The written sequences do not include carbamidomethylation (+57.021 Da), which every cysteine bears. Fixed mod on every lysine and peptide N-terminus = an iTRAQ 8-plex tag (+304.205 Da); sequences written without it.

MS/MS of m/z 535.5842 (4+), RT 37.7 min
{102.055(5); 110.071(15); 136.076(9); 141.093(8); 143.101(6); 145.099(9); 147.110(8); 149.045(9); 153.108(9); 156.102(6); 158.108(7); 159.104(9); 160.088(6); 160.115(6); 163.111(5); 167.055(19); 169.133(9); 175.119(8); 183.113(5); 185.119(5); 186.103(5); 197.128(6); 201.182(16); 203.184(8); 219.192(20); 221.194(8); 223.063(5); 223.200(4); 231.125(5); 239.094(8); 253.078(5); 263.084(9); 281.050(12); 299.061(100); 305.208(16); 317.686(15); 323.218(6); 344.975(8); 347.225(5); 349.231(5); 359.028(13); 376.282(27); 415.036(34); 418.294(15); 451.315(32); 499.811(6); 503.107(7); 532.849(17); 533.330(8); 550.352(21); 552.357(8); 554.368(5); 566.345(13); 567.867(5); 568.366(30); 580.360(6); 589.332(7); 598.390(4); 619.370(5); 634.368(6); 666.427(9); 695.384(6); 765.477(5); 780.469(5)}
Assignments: 451.315 -> y_1 +K; 566.345 -> y_2 +D; 695.384 -> y_3 +E; 418.294 -> b_1 +L; 532.849 -> b_4++ +VDK; 568.366 -> b_5++ +A; 666.427 -> b_7++ +PV; 102.055 -> Imm-E
Proposed sequence: LVDKAPVLEDK, probability 0.99
Modified residues: only the fixed ones | Elemental formula: C76[13C]21H167N22[15N]3O27 | Theoretical neutral mass: 2138.3079 Da | Cleavages seen: 7 of 10 | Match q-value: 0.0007 | Protein match: Mitochondrial proton/calcium exchanger protein (C7M84_021483, A0A423S9H9) | Organism: Penaeus vannamei | Residues the ladder does not order: V2-K4, P6-V7

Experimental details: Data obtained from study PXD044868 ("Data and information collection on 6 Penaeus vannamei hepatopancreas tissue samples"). Sample species: Penaeus vannamei. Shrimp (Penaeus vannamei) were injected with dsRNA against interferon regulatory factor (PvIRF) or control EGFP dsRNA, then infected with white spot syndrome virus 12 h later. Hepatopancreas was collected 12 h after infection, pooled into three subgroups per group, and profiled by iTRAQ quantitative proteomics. Cleavage enzyme: trypsin. Instrument | Q Exactive HF.